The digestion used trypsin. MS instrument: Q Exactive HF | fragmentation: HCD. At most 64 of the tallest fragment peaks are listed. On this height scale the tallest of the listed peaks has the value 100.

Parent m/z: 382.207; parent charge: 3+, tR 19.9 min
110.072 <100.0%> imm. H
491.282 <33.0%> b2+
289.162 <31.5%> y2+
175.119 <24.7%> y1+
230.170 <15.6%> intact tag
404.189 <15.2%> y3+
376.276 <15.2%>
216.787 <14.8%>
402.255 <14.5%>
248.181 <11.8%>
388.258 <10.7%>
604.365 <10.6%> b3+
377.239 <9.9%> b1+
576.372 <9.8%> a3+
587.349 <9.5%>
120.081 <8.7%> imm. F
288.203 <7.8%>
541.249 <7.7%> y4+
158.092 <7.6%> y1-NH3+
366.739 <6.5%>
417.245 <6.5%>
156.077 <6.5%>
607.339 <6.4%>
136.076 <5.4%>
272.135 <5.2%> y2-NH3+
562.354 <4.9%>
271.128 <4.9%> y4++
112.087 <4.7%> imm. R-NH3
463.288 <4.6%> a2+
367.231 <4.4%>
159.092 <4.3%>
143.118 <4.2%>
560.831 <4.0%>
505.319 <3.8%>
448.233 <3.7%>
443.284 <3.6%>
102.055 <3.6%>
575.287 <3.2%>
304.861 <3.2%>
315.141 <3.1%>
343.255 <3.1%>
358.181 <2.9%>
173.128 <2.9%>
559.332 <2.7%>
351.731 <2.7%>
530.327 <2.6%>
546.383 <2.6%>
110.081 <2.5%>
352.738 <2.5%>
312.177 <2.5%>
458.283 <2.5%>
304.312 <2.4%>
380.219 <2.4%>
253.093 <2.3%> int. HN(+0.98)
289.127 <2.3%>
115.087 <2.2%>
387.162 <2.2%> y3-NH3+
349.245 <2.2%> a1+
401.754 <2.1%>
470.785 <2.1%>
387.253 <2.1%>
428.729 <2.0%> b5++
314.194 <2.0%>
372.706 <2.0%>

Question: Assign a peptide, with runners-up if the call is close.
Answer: (+229.16)-FNIHN(+0.98)NR, almost certain, 99%

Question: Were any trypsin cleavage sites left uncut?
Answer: No missed cleavages.

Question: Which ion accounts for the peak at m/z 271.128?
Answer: The identity of the m/z 271.128 peak is y4++: the last 4 residues (HNNR), charge 2+.

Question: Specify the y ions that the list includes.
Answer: y1, y2, y3 and y4.

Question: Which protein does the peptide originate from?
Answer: Zinc finger RNA-binding protein (Zfr, Q562A2), residues 1041 to 1047.